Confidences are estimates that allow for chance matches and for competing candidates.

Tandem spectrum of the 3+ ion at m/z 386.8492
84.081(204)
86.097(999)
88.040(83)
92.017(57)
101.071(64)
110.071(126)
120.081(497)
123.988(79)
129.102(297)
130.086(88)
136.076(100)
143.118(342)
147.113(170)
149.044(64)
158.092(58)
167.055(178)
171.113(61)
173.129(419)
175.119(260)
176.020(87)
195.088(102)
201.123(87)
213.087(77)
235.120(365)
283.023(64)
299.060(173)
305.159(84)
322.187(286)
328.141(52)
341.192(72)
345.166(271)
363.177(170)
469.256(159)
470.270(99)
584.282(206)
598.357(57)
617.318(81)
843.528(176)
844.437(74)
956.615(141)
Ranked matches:
- HPQPDDFFR (99%)
Chemical formula: C53H71N15O15
Theoretical neutral mass: 1157.5254 Da
Precursor error: +0.3 ppm
Explained intensity: 37%
Bond coverage: 6 of 8
Peak identities:
84.081(204) [none]
86.097(999) [none]
88.040(83) [D immonium]
92.017(57) [none]
101.071(64) [Q immonium]
110.071(126) [H immonium]
120.081(497) [F immonium]
123.988(79) [none]
129.102(297) [none]
130.086(88) [none]
136.076(100) [none]
143.118(342) [none]
147.113(170) [none]
149.044(64) [none]
158.092(58) [y1-NH3+]
167.055(178) [none]
171.113(61) [none]
173.129(419) [none]
175.119(260) [y1+]
176.020(87) [none]
195.088(102) [none]
201.123(87) [none]
213.087(77) [none]
235.120(365) [b2+]
283.023(64) [none]
299.060(173) [none]
305.159(84) [y2-NH3+]
322.187(286) [y2+]
328.141(52) [none]
341.192(72) [none]
345.166(271) [b3-H2O+]
363.177(170) [b3+]
469.256(159) [y3+]
470.270(99) [none]
584.282(206) [y4+]
598.357(57) [none]
617.318(81) [none]
843.528(176) [none]
844.437(74) [none]
956.615(141) [none]

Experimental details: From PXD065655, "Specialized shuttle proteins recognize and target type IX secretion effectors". The sample comes from Flavobacterium johnsoniae. Sample details: strain: CJ1827 (streptomycin-resistant derivative of ATCC 17061); material: cell lysate; medium: Casitone Yeast Extract (CYE); extract: anti-GFP co-immunoprecipitation after DSSO cross-linking. The peptides result from digestion with trypsin. Instrument: Q Exactive Plus. Fragments with a clear isotope pattern were recalculated as singly charged ions.